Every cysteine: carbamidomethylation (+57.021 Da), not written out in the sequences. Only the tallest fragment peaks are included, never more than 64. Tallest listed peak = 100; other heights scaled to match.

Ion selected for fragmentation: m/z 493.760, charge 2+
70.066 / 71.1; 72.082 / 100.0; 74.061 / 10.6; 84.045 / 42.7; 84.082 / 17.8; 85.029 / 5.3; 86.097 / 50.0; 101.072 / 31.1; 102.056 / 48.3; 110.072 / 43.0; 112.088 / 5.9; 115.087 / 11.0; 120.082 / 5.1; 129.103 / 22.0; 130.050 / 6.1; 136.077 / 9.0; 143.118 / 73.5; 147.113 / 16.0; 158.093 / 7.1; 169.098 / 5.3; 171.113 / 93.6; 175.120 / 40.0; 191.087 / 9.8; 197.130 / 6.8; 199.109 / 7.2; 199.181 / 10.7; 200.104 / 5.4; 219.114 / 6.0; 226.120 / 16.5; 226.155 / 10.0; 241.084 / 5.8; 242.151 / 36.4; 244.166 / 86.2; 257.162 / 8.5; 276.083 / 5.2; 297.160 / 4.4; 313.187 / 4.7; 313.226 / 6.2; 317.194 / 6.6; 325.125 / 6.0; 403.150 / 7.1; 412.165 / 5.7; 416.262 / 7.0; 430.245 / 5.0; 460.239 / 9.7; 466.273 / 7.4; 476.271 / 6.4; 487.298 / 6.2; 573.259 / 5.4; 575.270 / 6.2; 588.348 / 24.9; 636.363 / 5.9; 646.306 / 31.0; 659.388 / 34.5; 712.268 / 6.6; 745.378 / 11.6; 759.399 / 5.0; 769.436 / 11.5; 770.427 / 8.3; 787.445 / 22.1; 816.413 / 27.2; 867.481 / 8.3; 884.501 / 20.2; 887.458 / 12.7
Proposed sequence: VAAVADTDPK (confident)
Modified residues: none
Share of listed intensity explained: 52%
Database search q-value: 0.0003
Protein match: Oxidoreductase YteT (yteT, A0ABY3YW95)
Residues: 31-40
Species: Streptomyces rimosus
Neutral mass: 985.505 Da
Order taken from the database: T7-D8
Interpreted peaks:
70.07,imm(P)
72.08,imm(V)
74.06,imm(T)
84.08,imm(K-NH3)
129.10,y1-H2O
143.12,a2
147.11,y1
171.11,b2
226.16,y2-H2O
242.15,b3
244.17,y2
313.19,int AAVA
403.15,int ADTD
460.24,y4
575.27,y5
646.31,y6
745.38,y7
816.41,y8
887.46,y9

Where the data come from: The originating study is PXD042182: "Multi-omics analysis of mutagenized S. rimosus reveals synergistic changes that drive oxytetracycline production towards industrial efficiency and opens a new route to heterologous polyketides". This sample is of Streptomyces rimosus subsp. rimosus origin. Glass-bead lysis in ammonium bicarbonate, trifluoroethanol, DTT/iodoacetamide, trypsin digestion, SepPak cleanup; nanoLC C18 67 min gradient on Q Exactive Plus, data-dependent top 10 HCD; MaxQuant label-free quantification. Conditions of this sample: material: cells. Peptides were produced with trypsin as the protease. Fragment peaks have been charge-reduced to 1+ wherever their charge could be determined.